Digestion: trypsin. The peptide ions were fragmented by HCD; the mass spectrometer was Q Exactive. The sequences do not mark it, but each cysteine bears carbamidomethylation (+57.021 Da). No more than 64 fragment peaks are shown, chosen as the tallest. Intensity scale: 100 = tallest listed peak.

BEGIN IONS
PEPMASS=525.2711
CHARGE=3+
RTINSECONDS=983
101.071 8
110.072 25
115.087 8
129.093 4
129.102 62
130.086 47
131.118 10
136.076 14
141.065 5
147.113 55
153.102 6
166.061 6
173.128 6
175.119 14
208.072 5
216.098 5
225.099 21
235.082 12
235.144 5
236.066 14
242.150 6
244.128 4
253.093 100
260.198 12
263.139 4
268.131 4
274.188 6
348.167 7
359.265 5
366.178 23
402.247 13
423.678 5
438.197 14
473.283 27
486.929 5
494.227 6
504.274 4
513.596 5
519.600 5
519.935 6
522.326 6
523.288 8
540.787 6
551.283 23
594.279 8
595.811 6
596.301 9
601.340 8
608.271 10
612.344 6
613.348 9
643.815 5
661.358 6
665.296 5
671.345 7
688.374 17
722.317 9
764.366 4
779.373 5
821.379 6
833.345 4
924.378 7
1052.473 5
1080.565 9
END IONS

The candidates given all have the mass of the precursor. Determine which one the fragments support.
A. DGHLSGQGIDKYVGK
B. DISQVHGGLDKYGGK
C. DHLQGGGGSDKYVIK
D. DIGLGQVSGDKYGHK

Candidate C: DHLQGGGGSDKYVIK. The b and y ions that match come to 2 for A, 1 for B, 15 for C and 1 for D.

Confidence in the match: almost certain
Labelled peaks: imm. Q = 101.071; imm. H = 110.072; y(1)-H2O = 129.102; y(1)-NH3 = 130.086; imm. Y = 136.076; y(1) = 147.113; a(2) = 225.099; b(2)-H2O = 235.082; internal-YV-CO = 235.144; internal-LQ = 242.150; internal-DK = 244.128; b(2) = 253.093; y(2) = 260.198; internal-YV = 263.139; b(3)-H2O = 348.167; y(3) = 359.265; b(3) = 366.178; y(14)+++ = 486.929; b(4) = 494.227; prec-NH3+++ = 519.600; prec-NH3+++ isotope = 519.935; y(4) = 522.326; y(11)++ = 540.787; y(12)-H2O++ = 595.811; y(12)-NH3++ = 596.301; b(6) = 608.271; y(13)++ = 661.358; b(7) = 665.296; b(8) = 722.317; b(10) = 924.378; b(11) = 1052.473; y(11) = 1080.565